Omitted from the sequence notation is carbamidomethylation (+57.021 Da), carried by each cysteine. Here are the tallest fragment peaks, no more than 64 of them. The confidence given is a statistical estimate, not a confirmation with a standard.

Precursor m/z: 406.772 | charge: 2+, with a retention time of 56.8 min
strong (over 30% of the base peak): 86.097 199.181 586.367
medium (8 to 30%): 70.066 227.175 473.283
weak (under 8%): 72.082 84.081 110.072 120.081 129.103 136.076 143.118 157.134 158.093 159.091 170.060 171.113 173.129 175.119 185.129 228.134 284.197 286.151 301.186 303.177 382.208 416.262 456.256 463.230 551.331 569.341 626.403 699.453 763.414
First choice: LLLGLGAR (secure, 99%)
Molecular formula: C37H69N11O9 | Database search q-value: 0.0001 | Species: Myxococcus xanthus | Observed mass: 811.529 Da | Order not shown by the fragments: G6-A7
Interpreted peaks:
m/z 86.10: imm(L/I)
m/z 199.18: a2+
m/z 586.37: y6+
m/z 473.28: y5+
m/z 227.18: b2+
m/z 175.12: y1+
m/z 143.12: LG-CO internal
m/z 699.45: y7+
m/z 303.18: y3+
m/z 416.26: y4+
m/z 286.15: y3-NH3+
m/z 171.11: LG internal
m/z 284.20: LLG internal
m/z 158.09: y1-NH3+
m/z 228.13: GLG internal
m/z 456.26: y5-NH3+
m/z 569.34: y6-NH3+

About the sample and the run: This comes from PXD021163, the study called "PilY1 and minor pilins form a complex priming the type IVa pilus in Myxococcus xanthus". Organism(s): Myxococcus xanthus DK 1622. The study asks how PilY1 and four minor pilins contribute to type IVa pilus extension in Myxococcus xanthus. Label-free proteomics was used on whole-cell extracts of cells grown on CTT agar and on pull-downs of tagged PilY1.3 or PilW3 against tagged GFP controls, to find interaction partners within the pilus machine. Sample conditions: strain: DK1622 derivative. The protease here was trypsin. Instrument | Q Exactive.